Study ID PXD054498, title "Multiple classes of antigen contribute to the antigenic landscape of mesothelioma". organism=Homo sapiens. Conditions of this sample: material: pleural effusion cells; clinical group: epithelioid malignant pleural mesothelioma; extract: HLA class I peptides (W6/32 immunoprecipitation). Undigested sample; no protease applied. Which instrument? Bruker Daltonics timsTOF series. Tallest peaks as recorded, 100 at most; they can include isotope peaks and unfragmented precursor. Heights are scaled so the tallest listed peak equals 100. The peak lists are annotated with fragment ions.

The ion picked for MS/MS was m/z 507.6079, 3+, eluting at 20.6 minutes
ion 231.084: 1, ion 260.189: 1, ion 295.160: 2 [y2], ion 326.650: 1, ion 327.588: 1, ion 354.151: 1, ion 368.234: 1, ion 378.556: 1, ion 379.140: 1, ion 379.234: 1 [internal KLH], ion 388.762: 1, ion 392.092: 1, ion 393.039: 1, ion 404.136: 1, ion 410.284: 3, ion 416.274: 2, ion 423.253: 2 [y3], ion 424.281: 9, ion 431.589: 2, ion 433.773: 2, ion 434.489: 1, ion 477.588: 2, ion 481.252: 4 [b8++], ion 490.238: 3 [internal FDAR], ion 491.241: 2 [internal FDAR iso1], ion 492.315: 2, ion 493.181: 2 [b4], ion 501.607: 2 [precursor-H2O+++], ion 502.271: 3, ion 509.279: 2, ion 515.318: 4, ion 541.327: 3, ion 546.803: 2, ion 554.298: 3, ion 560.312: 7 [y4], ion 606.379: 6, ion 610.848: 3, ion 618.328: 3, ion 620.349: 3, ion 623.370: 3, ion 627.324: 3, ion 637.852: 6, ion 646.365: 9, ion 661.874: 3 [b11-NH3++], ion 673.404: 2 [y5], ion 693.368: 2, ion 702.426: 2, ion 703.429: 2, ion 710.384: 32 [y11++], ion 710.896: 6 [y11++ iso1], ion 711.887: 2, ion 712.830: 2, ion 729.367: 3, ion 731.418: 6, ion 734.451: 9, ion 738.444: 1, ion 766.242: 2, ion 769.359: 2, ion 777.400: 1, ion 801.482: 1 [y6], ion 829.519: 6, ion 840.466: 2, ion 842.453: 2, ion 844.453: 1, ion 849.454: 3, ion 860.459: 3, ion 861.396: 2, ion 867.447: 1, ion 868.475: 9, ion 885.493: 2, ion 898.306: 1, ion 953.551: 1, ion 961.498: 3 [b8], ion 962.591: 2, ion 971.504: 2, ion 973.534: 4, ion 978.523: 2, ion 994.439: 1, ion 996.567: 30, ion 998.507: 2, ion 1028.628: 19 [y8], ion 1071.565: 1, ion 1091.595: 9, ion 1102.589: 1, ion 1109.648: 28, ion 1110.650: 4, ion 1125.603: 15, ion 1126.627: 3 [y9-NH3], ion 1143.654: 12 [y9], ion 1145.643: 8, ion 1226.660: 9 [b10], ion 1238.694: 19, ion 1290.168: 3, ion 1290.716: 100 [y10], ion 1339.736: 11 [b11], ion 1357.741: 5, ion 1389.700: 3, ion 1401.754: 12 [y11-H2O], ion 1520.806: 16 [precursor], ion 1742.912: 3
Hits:
  TEFDARKLHKLY [0.99]
Formula: C70H109N19O19; Precursor mass error: -8.4 ppm; Share of listed intensity explained: 46%; Cleavages seen: 10 of 11; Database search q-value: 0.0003; Neutral mass: 1519.802 Da; Stretches of unproven order: A5-R6